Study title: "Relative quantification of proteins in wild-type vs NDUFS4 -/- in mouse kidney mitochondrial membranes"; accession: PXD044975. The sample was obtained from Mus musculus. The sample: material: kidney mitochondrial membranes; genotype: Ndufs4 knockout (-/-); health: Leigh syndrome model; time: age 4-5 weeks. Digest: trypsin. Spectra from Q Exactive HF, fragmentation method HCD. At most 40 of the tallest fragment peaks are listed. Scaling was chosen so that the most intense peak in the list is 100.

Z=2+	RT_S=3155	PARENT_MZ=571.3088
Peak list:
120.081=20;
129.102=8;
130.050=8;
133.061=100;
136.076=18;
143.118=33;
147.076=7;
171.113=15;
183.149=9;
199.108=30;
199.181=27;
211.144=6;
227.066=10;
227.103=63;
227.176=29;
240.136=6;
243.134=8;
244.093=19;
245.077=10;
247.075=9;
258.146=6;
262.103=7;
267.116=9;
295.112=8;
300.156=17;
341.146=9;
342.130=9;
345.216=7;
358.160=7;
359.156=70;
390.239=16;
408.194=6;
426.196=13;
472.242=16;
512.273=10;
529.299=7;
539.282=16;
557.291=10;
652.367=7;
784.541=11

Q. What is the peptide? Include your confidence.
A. SGLGELILPEN, probability 0.99

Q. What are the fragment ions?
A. y1 (133.061), internal-GL-CO (143.118), internal-GL (171.113), internal-LP-CO (183.149), internal-PE-CO (199.108), internal-LI-CO (199.181), internal-LP (211.144), internal-PE (227.103), internal-LI (227.176), b3-H2O (240.136), internal-EL (243.134), y2-H2O (244.093), y2-NH3 (245.077), b3 (258.146), y2 (262.103), internal-LGE (300.156), y3-H2O (341.146), y3-NH3 (342.130), y3 (359.156), b5-H2O (426.196), y4 (472.242), a6 (529.299), b6-H2O (539.282), b6 (557.291), b7-H2O (652.367)

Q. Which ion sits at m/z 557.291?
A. m/z 557.291 represents b6, namely the first 6 residues (SGLGEL), charge 1+.

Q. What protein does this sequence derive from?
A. Fumarate hydratase, mitochondrial (Fh, P97807), residues 348 to 358.